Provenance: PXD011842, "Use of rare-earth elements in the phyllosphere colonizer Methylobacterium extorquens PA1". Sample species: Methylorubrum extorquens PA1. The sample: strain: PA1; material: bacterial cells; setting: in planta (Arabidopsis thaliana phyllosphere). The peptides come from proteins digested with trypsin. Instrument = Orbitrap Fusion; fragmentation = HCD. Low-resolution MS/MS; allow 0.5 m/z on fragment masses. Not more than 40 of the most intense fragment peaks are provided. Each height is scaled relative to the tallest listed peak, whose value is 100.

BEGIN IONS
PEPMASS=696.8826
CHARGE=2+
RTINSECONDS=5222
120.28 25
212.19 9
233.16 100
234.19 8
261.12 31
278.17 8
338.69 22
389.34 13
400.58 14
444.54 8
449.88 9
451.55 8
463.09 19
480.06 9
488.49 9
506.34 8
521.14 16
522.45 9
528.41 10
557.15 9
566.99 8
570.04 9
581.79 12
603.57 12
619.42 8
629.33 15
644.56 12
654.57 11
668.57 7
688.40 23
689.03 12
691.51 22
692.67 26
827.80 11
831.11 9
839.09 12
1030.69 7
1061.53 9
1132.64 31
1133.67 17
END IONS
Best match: FIAGGTNLIDLMK, probability 80%; FIAGGTNLLDLMK, probability 20%
Precursor neutral mass: 1391.751 Da
Interpreted peaks under the best match:
m/z 233.16: a2
m/z 261.12: b2
m/z 278.17: y2
m/z 389.34: b4
m/z 506.34: y4
m/z 522.45: y10-H2O 2+
m/z 566.99: y11 2+
m/z 619.42: y5
m/z 1061.53: y10
m/z 1132.64: y11
m/z 1133.67: y11 13C